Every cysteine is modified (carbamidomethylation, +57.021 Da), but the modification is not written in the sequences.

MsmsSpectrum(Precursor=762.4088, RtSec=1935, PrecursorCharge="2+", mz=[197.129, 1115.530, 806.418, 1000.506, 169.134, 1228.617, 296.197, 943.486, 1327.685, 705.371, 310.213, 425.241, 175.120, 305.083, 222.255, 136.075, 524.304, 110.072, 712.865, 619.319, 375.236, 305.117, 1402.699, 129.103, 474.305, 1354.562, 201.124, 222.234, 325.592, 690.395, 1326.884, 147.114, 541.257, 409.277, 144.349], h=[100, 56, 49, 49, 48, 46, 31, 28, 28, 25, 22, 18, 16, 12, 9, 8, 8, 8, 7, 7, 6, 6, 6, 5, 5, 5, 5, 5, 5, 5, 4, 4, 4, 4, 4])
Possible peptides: {"VPVLDGHTACVSLR": 0.99}
Formula: C65H110N20O20S
Monoisotopic mass: 1522.7926 Da
Share of listed intensity explained: 88%
Source protein: Aspartate-semialdehyde dehydrogenase (SMACR_01246, A0A8S8ZET6)
Annotated peaks:
ion	m/z
immonium H	110.072
a2	169.134
y1	175.120
b2	197.129
int. SL	201.124
b3	296.197
int. PVL	310.213
y3	375.236
b4	409.277
int. PVLD	425.241
y4	474.305
b5	524.304
int. PVLDGH	619.319
y6	705.371
y13^2	712.865
y7	806.418
y8	943.486
y9	1000.506
y10	1115.530
y11	1228.617
y12	1327.685

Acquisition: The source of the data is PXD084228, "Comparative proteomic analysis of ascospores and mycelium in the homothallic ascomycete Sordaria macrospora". The sample material stems from Sordaria macrospora. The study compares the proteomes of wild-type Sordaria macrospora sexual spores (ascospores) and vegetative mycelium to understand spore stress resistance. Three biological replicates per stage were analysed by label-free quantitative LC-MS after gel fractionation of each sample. Sample details: genotype: wild type; medium: SWG medium. Protease for the digest: trypsin. Spectra were acquired by HCD fragmentation; the instrument was Q Exactive HF.